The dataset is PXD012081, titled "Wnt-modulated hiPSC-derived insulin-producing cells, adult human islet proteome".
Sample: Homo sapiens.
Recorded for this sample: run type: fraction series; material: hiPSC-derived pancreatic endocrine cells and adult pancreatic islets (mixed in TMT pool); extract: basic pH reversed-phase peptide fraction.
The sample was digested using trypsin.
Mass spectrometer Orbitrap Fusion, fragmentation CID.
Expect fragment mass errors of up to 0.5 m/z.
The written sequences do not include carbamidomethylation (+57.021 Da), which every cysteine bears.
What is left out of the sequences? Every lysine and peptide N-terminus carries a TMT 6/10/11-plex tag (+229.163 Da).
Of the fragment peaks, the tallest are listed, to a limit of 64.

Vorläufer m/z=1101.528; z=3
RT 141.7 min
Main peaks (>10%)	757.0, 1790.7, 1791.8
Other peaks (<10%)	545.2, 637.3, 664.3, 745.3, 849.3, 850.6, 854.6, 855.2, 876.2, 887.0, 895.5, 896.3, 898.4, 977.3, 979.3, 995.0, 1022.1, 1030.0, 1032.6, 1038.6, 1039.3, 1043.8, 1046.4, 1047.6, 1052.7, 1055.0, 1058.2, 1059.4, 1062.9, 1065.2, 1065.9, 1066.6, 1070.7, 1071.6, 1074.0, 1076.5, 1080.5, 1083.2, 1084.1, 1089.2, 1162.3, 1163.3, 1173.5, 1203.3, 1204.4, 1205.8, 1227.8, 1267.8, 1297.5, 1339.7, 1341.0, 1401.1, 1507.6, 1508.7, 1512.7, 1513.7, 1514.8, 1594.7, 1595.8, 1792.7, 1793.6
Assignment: DISPEDYIDTESPVPPDPEQPDCTK (0.90)
Modified residues: only the fixed ones | Bonds covered: 4 of 24 | Precursor neutral mass: 3301.562 Da | Order taken from the database: D1-E11, P13-V14, P15-Q20, P21-K25
Ion assignments:
849.3,y5+
1512.7,y11+
757.0,y11++
855.2,y13++ +PV
898.4,y14++ +S
1507.6,b11+
1594.7,b12+ +S
1790.7,b14+ +PV
896.3,b14++
887.0,b14-H2O++
1508.7,b11+ iso1
1513.7,y11+ iso1
1595.8,b12+ iso1
1791.8,b14+ iso1